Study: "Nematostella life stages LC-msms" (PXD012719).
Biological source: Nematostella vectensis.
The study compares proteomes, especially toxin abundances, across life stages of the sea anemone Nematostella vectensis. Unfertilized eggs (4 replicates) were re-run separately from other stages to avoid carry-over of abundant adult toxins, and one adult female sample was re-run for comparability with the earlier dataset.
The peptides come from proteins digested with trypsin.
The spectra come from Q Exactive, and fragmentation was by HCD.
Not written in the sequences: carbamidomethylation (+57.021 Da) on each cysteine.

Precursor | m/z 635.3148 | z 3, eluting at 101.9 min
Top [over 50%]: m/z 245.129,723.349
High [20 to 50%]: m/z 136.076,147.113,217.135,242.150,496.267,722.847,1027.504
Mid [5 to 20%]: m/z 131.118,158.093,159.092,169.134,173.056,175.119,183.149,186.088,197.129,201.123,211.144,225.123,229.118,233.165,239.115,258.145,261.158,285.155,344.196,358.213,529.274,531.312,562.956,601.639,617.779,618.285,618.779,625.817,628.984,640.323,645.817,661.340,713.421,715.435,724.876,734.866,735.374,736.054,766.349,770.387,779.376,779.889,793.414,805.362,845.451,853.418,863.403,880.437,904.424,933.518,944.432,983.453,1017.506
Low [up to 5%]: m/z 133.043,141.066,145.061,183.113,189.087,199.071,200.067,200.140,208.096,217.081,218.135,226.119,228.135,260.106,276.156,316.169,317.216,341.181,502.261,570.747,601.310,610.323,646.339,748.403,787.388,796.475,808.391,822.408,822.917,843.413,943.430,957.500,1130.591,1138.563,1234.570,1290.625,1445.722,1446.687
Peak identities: y(2)-17 at 245.129, imm Y at 136.076, a(2) at 158.093, y(7) at 904.424, y(6) at 805.362, b(3) at 285.155, y(8) at 1017.506, b(2) at 186.088, y(1) at 175.119, y(10)^2 at 645.817, y(10) at 1290.625, y(9) at 1130.591, imm C(cam) at 133.043
Matches:
* NAVESICLLVQDYHSR 0.99
PTMs: only the fixed ones; Formula: C81H130N24O27S; Precursor mass error: -1.7 ppm; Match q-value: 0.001; Species: Nematostella vectensis; Residues whose order the peaks leave open: N1-A2, E4-I6, Q11-S15